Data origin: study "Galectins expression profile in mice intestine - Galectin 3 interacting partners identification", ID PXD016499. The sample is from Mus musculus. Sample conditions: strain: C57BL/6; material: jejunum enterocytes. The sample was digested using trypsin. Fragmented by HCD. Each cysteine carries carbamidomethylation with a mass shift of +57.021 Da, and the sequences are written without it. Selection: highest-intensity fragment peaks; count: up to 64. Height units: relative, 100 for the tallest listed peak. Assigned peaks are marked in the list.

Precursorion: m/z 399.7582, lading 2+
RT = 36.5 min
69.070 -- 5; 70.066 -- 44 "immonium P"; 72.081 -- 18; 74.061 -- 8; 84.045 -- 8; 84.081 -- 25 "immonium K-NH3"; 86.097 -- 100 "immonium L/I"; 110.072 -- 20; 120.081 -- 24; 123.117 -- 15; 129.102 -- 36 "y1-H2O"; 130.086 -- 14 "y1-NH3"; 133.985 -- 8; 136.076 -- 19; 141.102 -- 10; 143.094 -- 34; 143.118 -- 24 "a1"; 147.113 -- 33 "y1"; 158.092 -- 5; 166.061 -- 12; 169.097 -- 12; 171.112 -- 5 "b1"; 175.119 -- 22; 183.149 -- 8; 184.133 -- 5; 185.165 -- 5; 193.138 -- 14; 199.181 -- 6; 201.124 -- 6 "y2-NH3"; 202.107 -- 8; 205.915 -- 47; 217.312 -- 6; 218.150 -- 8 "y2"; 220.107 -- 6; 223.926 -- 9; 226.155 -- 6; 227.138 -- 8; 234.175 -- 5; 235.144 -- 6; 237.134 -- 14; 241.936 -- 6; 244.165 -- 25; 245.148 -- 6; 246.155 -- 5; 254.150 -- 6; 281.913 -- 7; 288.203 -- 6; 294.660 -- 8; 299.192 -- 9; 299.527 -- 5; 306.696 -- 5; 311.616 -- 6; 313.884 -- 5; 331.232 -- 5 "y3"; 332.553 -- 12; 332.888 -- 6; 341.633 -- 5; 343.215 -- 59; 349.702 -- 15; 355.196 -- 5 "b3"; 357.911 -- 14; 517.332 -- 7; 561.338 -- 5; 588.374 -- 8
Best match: (ac)-KSPLLAK - 30%; alternatively K(ac)SPLLAK - 10%
Precursor neutral mass: 797.502 Da